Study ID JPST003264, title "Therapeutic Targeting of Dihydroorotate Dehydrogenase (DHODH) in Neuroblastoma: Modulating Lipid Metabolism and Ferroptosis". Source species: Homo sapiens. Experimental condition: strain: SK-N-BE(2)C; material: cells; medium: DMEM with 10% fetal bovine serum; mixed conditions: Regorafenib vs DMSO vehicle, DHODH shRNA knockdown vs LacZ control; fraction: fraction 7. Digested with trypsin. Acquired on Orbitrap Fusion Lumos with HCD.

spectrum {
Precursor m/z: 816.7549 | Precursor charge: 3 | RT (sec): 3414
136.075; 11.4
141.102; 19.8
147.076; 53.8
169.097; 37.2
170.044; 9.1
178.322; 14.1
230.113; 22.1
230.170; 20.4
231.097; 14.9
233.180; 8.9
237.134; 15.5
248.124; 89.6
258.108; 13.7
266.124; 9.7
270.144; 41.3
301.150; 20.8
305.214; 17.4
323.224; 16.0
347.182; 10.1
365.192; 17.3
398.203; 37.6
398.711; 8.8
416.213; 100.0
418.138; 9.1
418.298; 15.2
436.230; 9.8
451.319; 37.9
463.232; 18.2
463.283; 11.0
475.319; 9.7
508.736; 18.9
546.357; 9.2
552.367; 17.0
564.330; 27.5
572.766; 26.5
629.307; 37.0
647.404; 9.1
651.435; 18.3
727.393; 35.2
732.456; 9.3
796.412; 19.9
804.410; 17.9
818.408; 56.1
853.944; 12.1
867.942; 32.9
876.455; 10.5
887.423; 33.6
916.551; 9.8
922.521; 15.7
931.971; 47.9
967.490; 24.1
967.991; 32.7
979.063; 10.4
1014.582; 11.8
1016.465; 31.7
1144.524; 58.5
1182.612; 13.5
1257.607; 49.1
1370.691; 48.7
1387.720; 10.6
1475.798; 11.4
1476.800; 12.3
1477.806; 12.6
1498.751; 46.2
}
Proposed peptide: (tmtpro)-SATYC(cam)EQLLQHVQAVPATQ (firm)
Mods: a TMTpro tag on the N-terminus and carbamidomethylation on C5; Elemental formula: C100[13C]7H171N27[15N]2O34S; Mass error: -0.4 ppm; Matched intensity: 70%; Bonds covered: 16 of 18; Species: Homo sapiens
Peak assignments:
ion	m/z
y1 +Q	147.076
y2 +T	248.124
y4 +PA	416.213
b2 +(tmtpro)-SA	463.283
b3 +T	564.330
b4 +Y	727.393
b5 +C(cam)	887.423
b6 +E	1016.465
b7 +Q	1144.524
b8 +L	1257.607
b9 +L	1370.691
b10 +Q	1498.751
b11++ +H	818.408
b12++ +V	867.942
b13++ +Q	931.971
b14++ +A	967.490
y2-H2O	230.113
y2-NH3	231.097
y3-H2O	301.150
y4-H2O	398.203
y8-NH3	796.412
internal-PA-CO	141.102
internal-PA	169.097
internal-HV	237.134
internal-EQ	258.108
internal-QH	266.124
internal-PAT	270.144
internal-QHV	365.192
internal-C(cam)EQ	418.138
internal-HVQA	436.230
imm(Y)	136.075
whole tag	305.214
b14++ 13C	967.991